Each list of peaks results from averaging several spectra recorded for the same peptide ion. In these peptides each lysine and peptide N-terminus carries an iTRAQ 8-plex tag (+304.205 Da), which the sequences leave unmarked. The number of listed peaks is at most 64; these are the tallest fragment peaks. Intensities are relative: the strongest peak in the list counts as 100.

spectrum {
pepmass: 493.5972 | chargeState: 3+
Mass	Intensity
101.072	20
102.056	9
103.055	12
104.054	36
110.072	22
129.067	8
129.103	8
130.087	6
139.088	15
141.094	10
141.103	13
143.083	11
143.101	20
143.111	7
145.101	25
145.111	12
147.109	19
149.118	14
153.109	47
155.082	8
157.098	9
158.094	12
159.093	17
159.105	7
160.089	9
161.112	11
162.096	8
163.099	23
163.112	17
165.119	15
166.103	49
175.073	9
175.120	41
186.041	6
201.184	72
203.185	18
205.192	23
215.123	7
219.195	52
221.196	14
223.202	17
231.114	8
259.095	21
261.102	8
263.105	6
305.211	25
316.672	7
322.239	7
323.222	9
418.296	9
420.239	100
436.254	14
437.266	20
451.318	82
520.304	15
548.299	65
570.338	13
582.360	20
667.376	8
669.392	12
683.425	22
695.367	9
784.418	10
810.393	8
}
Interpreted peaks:
- 451.318: y1 +K
- 582.360: y2 +M
- 669.392: y3 +S
- 784.418: y4 +N[Deamidated]
- 420.239: b1 +D
- 548.299: b2 +Q
- 695.367: b3 +F
- 810.393: b4 +N[Deamidated]
- 520.304: a2
- 667.376: a3
- 101.072: imm Q
- 104.054: imm M
- 305.211: whole tag
Putative IDs:
1. DQFN[Deamidated]SMK (0.99)
Molecular formula: C50[13C]14H103N15[15N]2O20S
Theoretical neutral mass: 1477.7696 Da
Bonds covered: 6 of 6
From protein: Cytochrome bd-I ubiquinol oxidase subunit 1 (cydA, P0ABJ9)
Protein positions: 342-348
Species: Escherichia coli
Residues whose order the peaks leave open: none

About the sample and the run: The sample was sourced from Escherichia coli. Precursor fragmentation: HCD.